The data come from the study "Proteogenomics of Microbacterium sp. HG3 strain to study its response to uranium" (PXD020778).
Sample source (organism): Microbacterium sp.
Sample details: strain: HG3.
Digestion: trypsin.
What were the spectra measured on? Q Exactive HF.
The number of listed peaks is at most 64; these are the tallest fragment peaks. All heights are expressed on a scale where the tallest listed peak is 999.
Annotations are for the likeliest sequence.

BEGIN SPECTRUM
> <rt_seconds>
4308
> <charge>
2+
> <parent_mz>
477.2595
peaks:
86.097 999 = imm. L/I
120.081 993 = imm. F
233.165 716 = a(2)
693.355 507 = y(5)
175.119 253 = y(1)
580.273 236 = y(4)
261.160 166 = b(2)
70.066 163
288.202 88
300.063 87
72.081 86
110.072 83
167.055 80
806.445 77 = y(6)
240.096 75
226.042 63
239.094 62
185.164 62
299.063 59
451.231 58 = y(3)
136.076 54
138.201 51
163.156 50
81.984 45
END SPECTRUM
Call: FLLEFER 0.99
Modified residues: none
Formula: C46H68N10O12
Monoisotopic mass: 952.5018 Da
Mass error: +2.8 ppm
Share of listed intensity explained: 78%
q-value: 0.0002
Residues whose order the peaks leave open: F5-E6